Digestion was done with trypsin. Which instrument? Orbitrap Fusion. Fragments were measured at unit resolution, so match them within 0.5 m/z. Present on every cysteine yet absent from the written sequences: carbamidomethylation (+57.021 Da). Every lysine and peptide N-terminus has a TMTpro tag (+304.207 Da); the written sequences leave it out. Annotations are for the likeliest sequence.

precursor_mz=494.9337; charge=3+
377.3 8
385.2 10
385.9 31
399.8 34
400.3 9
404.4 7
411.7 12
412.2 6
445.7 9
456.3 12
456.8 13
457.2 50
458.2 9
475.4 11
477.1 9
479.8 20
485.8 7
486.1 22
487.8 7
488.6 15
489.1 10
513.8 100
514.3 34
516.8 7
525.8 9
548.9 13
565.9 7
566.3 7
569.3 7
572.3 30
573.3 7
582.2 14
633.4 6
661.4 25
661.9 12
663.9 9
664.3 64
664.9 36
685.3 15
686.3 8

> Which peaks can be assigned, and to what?
457.2 [y4] | 572.3 [y5 +D] | 685.3 [y6 +I] | 411.7 [y7 2+ +H] | 404.4 [b1 +V] | 475.4 [b2 +A] | 661.4 [b3 +W] | 399.8 [b4 2+ +H] | 456.3 [b5 2+ +I] | 513.8 [b6 2+ +D] | 664.3 [b9 2+ +PFG] | 633.4 [a3] | 489.1 [parent-H2O 3+] | 458.2 [y4 M+1] | 573.3 [y5 M+1] | 686.3 [y6 M+1]

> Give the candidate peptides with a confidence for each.
VAWHIDPFGH, 99%

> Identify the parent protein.
Alpha-mannosidase (WDR83OS, F7BW43), residues 192 to 201; the same sequence is also encoded elsewhere (other genes: 2).

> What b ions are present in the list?
b1, b2, b3, b4, b5, b6 and b9.

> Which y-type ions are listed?
y4, y5, y6 and y7.

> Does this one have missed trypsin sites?
Missed sites: 0.